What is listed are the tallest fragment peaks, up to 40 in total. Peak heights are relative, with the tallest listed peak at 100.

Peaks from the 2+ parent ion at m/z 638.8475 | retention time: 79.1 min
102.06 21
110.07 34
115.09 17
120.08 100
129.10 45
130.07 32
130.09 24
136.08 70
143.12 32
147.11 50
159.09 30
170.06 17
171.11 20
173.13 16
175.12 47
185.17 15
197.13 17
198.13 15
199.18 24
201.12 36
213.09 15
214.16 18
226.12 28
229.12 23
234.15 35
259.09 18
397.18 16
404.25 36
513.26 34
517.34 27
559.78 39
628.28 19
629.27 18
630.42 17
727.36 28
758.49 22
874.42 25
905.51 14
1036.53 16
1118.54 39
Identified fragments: 147.11 is y1, 234.15 is y2, 404.25 is y4, 517.34 is y5, 630.42 is y6, 758.49 is y7, 905.51 is y8, 259.09 is b2, 129.10 is y1-H2O, 130.09 is y1-NH3, 629.27 is b5-H2O, 102.06 is a1
Match: EELM(+15.99)QLLGLSK (confidence 0.99)
Calculated mass: 1275.6744 Da
Matched intensity: 28%
Cleavages seen: 8 of 10
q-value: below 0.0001
Taxon: Homo sapiens
Neutral mass: 1275.680 Da
Stretches of unproven order: G8-L9
Apparently also in the isolation window: IDPQTGWPFFVDHNSR [z=3] - 175.12 is y1, 229.12 is b2, 513.26 is y4, 628.28 is y5, 874.42 is y7, 1118.54 is y9

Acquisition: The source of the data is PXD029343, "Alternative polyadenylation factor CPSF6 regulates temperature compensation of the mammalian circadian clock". The sample comes from Homo sapiens. Experimental condition: strain: U-2 OS; material: cells. Proteins were proteolysed with trypsin. Instrument = Q Exactive HF; fragmentation = HCD.